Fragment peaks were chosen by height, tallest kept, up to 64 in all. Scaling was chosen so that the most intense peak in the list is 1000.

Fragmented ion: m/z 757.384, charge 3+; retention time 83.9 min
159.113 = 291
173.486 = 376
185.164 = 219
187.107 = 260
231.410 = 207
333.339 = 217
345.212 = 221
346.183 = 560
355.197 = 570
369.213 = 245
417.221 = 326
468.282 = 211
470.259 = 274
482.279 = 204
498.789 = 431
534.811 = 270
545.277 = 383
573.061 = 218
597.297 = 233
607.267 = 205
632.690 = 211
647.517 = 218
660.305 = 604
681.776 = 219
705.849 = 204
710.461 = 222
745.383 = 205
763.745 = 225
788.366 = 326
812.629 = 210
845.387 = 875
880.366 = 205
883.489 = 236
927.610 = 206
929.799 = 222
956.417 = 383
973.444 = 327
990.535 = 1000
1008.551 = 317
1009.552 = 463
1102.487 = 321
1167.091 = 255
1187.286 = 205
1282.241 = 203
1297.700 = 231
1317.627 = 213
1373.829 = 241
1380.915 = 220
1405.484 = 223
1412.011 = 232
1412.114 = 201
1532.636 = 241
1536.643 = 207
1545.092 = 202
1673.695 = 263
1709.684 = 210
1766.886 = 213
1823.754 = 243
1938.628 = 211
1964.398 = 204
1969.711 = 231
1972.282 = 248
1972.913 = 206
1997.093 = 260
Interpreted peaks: a2 at 185.164, y4 at 346.183, y5 at 417.221, b4 at 470.259, y6 at 545.277, y7 at 660.305, y8 at 788.366, y9 at 845.387, b8 at 883.489, y10-NH3 at 956.417, y10 at 973.444, y11 at 1102.487, b12 at 1297.700
ID: VLQEVNSLLATEQGQDQAGGGR
Match probability: 0.90
Mods: none | Calculated mass: 2269.1299 Da | Intensity explained: 28% | Bonds covered: 10 of 21 | Stretches of unproven order: V1-E4, V5-L8, L9-T11, G19-R22

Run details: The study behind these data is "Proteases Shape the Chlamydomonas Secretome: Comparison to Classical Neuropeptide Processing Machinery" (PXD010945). The biological material was derived from Chlamydomonas reinhardtii. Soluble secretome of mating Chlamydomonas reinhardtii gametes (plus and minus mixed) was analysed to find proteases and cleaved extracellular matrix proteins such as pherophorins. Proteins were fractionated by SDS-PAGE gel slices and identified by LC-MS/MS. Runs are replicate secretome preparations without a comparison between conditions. Sample details: material: soluble secretome of mating gametes; extract: SDS-PAGE gel slice, tryptic digest. Digested with trypsin. The instrument was Orbitrap Fusion.